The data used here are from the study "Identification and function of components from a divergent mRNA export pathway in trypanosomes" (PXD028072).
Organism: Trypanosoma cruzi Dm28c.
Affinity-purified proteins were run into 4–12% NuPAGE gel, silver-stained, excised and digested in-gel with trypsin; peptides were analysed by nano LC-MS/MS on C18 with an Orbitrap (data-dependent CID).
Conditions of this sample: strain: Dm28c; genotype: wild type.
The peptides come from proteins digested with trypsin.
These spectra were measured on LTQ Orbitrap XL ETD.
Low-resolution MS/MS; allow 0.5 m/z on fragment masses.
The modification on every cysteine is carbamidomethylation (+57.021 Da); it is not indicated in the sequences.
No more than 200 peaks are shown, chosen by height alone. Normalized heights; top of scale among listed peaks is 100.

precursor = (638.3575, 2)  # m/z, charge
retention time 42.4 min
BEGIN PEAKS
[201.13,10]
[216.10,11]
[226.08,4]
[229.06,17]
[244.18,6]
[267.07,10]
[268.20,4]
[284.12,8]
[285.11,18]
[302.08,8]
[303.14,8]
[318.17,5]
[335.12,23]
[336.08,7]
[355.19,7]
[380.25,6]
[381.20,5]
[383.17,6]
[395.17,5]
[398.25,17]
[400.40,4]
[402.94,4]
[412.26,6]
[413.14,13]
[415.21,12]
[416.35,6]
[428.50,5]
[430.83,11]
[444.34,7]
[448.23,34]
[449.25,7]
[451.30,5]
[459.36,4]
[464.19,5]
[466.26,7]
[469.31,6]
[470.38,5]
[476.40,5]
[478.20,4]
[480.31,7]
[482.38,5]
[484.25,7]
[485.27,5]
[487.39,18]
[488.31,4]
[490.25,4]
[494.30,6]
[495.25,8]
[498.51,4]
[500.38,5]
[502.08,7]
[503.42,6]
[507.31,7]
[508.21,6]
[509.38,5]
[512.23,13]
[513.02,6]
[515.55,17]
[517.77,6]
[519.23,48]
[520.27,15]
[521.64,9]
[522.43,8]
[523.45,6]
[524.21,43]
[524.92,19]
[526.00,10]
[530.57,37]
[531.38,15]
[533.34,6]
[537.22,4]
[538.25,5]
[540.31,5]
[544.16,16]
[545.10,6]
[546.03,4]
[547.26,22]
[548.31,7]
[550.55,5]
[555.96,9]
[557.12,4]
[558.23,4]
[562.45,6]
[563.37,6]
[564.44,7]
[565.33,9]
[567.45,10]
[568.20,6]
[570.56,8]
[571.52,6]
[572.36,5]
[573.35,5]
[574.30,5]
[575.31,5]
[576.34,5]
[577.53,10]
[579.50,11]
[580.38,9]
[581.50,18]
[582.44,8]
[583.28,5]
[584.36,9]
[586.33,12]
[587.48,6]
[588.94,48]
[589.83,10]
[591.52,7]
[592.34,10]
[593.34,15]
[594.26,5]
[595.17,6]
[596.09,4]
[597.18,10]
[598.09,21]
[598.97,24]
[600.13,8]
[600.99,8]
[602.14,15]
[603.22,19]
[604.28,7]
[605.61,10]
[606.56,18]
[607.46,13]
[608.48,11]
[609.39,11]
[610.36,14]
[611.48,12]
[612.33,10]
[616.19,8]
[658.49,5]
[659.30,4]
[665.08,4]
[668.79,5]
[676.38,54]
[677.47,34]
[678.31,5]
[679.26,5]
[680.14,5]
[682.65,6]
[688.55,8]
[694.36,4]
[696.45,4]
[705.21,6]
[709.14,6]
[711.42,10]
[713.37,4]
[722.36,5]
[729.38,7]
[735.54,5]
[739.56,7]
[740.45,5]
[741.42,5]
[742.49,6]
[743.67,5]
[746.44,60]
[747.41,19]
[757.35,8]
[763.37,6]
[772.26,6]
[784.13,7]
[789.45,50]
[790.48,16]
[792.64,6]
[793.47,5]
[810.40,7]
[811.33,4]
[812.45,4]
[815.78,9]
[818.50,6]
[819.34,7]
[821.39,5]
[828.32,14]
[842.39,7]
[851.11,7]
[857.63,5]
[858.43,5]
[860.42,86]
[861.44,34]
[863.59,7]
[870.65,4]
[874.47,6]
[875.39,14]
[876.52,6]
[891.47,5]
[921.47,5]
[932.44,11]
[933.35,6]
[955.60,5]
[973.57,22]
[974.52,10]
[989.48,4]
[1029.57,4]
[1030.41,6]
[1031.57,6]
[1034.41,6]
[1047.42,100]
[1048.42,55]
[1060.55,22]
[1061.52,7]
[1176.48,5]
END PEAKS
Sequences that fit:
  NTSIAIEMIKR, confident, 99%
Mods: none
Mass error: -0.9 ppm
Bonds covered: 6 of 10
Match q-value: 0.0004
Source protein: Uncharacterized protein (TCDM_07495, V5DAE9)
Residues: 43-53
Neutral mass: 1274.700 Da
Peak identities:
mz,ion
547.26,y(4)
676.38,y(5)
789.45,y(6)
430.83,y(7)²⁺
1060.55,y(9)
581.50,y(10)²⁺
216.10,b(2)
729.38,b(7)
711.42,b(7)-H2O
285.11,b(3)-H2O or y(2)-H2O
303.14,b(3) or y(2)
398.25,b(4)-H2O or y(3)-H2O
487.39,b(5) or y(8)²⁺
860.42,y(7) or b(8)
973.57,y(8) or b(9)
548.31,y(4) isotope
790.48,y(6) isotope
1061.52,y(9) isotope